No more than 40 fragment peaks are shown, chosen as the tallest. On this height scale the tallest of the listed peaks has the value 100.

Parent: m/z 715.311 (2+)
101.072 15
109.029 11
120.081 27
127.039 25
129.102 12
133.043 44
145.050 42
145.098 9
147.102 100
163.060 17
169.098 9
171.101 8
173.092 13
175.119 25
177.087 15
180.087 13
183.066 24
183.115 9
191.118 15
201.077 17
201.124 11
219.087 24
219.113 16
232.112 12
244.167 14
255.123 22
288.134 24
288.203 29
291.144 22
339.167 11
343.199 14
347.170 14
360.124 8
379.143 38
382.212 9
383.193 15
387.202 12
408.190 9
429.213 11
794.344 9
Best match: FAC(+57.02)VSATGPTC(+57.02)TAS (60%)
Measured neutral mass: 1428.607 Da
Interpreted peaks:
y2+ 177.087
b2+ 219.113
b3+ 379.143
b8+ 794.344
a2+ 191.118
imm F 120.081
imm C(cam) 133.043

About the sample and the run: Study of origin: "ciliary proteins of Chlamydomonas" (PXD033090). Biological source: Chlamydomonas reinhardtii. Proteolysis was carried out with trypsin. Acquired on Q Exactive HF with HCD.